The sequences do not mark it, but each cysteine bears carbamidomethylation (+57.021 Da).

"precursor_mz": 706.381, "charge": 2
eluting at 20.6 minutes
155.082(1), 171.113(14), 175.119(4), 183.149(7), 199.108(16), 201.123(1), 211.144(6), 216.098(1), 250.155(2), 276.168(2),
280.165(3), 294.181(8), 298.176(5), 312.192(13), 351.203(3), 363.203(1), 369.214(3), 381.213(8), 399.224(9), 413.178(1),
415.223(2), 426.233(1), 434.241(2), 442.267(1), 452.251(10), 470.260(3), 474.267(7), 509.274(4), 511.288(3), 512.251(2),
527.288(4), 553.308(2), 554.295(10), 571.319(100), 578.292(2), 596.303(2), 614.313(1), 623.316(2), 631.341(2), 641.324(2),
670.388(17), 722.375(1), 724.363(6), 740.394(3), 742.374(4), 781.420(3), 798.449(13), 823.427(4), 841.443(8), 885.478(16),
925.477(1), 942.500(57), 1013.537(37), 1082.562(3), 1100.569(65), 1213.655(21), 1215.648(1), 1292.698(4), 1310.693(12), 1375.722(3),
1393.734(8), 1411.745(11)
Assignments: 171.113: a2; 175.119: y1; 183.149: int(PL-CO); 199.108: b2; 201.123: int(LS); 211.144: int(PL); 216.098: int(SQ); 276.168: y2; 280.165: int(PLS-H2O); 294.181: b3-H2O; 298.176: int(PLS); 312.192: b3; 369.214: int(PLSA); 381.213: b4-H2O; 399.224: b4; 426.233: int(PLSAG); 434.241: y8-H2O 2+; 442.267: a5; 452.251: b5-H2O; 470.260: b5; 474.267: y4; 509.274: b6-H2O; 527.288: b6; 553.308: y5-H2O; 554.295: y5-NH3; 571.319: y5; 596.303: b7-H2O; 614.313: b7; 670.388: y6; 724.363: b8-H2O; 742.374: b8; 781.420: y7-NH3; 798.449: y7; 823.427: b9-H2O; 841.443: b9; 885.478: y8; 925.477: y9-NH3; 942.500: y9; 1013.537: y10; 1082.562: y11-H2O; 1100.569: y11; 1213.655: y12; 1292.698: y13-H2O; 1411.745: precursor
Call: TPLSAGSQVPPTTR
ID confidence: near certain
Modifications: none; Elemental formula: C60H102N18O21; Theoretical neutral mass: 1410.7467 Da; Cleavages seen: 11 of 13; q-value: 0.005; Measured neutral mass: 1410.747 Da

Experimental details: Organism(s): Acanthamoeba castellanii str. Neff. Conditions of this sample: strain: Neff; material: purified mature cyst walls. Protein cleavage by trypsin.